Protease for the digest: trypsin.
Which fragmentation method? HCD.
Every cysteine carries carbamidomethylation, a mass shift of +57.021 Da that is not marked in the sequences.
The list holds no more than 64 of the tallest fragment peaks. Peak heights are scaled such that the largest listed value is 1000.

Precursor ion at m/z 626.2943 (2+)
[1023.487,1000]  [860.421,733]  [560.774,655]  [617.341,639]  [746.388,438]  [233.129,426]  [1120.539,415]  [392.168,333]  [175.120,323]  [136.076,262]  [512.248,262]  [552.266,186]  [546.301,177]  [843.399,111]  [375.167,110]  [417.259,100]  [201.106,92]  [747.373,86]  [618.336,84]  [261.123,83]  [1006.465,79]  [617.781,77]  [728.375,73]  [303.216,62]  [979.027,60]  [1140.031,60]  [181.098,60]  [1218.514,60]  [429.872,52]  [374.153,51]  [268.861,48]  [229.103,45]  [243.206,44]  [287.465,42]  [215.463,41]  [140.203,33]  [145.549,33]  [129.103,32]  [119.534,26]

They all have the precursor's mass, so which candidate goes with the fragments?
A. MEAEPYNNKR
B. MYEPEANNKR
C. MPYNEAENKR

C - MPYNEAENKR.

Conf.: high, 99%
Assigned peaks:
ion	m/z
y1	175.120
y2	303.216
y3	417.259
y4	546.301
y5	617.341
y6	746.388
y7	860.421
y8	1023.487
y8 2+	512.248
y9	1120.539
y9 2+	560.774
b2	229.103
b3	392.168
y6-H2O	728.375
y7-NH3	843.399
y8-NH3	1006.465
y9-NH3 2+	552.266
b3-H2O	374.153
a2	201.106
prec-NH3 2+	617.781
int. PY-CO	233.129
int. PY	261.123
int. PYN	375.167
immonium Y	136.076